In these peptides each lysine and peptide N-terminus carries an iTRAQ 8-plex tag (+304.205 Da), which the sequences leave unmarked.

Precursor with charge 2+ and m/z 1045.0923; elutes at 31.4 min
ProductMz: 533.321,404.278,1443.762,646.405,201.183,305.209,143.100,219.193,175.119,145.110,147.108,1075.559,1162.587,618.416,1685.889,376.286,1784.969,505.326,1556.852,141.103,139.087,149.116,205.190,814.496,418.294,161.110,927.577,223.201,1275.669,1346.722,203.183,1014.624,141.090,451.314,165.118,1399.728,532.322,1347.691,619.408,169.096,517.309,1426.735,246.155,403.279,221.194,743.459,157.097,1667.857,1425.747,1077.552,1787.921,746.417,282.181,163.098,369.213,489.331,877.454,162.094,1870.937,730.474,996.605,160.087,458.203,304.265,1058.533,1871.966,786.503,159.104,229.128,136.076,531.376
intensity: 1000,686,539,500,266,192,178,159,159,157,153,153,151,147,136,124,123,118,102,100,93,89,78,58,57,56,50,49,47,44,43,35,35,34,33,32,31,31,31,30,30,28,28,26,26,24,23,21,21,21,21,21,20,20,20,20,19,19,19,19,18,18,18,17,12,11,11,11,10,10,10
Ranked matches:
* VELPALSPTMQTGTIAR	probable
Formula: C84[13C]7H157N24[15N]O28S; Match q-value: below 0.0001
Fragment assignments:
b2	533.321
b1	404.278
y14	1443.762
b3	646.405
y1	175.119
y10	1075.559
y11	1162.587
a3	618.416
y16	1685.889
a1	376.286
a2	505.326
y15	1556.852
int PA-CO	141.103
b5	814.496
b6	927.577
y12	1275.669
y13	1346.722
b7	1014.624
int PA	169.096
y5	517.309
y14-NH3	1426.735
y2	246.155
b4	743.459
y16-H2O	1667.857
y14-H2O	1425.747
y7	746.417
int LPA	282.181
int PALS	369.213
y8	877.454
b7-H2O	996.605
y10-NH3	1058.533
a5	786.503
y2-NH3	229.128

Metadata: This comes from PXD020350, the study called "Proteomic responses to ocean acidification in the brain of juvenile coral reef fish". Species of origin: Acanthochromis polyacanthus. Recorded for this sample: material: whole brain; time: juvenile, 5 weeks old; extract: protein, tryptic peptides, SCX fractionated; mixed channels: control and elevated CO2 (short-term, long-term, inter-generational) for sensitive and tolerant parental phenotypes. Digestion: trypsin. Mass spectrometer used: Q Exactive HF.